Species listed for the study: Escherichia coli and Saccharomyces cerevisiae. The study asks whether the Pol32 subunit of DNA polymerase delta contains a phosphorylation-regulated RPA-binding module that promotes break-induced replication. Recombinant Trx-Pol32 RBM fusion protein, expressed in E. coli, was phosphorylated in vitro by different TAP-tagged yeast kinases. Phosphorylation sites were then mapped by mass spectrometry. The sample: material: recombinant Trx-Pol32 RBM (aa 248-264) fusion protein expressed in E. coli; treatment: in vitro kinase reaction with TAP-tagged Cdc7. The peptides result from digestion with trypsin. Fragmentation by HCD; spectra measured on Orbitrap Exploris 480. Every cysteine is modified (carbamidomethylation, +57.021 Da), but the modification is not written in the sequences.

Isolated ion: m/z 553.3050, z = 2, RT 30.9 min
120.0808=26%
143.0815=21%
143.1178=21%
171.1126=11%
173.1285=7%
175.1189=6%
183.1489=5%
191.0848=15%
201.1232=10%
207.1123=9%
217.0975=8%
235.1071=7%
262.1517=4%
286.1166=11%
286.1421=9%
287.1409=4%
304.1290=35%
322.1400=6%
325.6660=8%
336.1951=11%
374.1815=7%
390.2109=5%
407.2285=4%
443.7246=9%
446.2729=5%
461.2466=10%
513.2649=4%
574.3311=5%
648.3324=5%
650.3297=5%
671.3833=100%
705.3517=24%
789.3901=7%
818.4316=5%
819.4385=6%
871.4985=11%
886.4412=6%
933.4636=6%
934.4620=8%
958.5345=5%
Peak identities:
mz,ion
120.0808,immonium F
173.1285,int(SI-CO)
175.1189,y1
201.1232,int(SI)
207.1123,a2
217.0975,b2-H2O
235.1071,b2
304.1290,b3-H2O
322.1400,b3
336.1951,y7++
390.2109,y4
461.2466,y5
574.3311,y6
671.3833,y7
871.4985,y9
958.5345,y10
Best hit: FSSIPLAGSAR
Conf.: 99%
Lower-ranked matches: -
Molecular formula: C49H80N14O15 | Explained intensity: 56% | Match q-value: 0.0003 | Source protein: Isochorismate synthase EntC (entC, P0AEJ3) | Protein positions: 207-217 | Neutral mass: 1104.595 Da